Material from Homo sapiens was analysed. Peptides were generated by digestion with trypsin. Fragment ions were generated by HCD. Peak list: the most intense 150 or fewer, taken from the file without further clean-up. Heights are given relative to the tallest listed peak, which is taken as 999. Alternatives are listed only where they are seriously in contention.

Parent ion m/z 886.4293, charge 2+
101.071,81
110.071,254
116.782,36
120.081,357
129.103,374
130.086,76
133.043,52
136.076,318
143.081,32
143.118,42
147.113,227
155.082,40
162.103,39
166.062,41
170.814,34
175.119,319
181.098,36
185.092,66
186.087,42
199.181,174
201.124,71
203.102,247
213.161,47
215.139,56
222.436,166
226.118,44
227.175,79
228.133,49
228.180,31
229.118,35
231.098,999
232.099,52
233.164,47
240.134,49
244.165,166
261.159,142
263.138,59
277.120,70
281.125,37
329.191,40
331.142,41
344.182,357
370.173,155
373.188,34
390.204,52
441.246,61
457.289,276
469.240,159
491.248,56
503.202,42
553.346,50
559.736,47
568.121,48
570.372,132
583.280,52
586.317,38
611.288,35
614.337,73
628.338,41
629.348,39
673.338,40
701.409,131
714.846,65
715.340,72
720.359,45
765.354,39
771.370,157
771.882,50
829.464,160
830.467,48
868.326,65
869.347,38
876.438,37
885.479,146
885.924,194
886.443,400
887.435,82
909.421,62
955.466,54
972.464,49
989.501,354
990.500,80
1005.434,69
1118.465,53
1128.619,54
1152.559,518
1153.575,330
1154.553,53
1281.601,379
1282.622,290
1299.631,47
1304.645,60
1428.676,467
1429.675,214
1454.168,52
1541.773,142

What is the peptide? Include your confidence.
TEIFEYC[Carbamidomethyl]QMLGRPK
How sure: very strong

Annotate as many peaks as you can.
mz,ion
101.071,imm(Q)
120.081,imm(F)
129.103,y1-H2O
130.086,y1-NH3
133.043,imm(C(cam))
136.076,imm(Y)
147.113,y1
203.102,a2
231.098,b2
232.099,b2+i
233.164,IF-CO internal
244.165,y2
261.159,IF internal
277.120,FE internal
344.182,b3
373.188,QML internal
390.204,EIF internal
457.289,y4
491.248,b4
553.346,y5-NH3
570.372,y5
701.409,y6
714.846,y11^2
765.354,b6-H2O
771.370,y12^2
829.464,y7
830.467,y7+i
972.464,y8-NH3
989.501,y8
990.500,y8+i
1152.559,y9
1281.601,y10
1428.676,y11
1429.675,y11+i
1541.773,y12

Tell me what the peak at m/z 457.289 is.
Peak at m/z 457.289, assigned y4: the last 4 residues (GRPK), charge 1+.

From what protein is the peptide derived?
Protein transport protein Sec16B (SEC16B, Q96JE7), residues 607 to 620.

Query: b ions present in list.
b2, b3 and b4.

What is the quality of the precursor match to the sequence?
The error is +0.4 ppm relative to the theoretical m/z of 886.4289.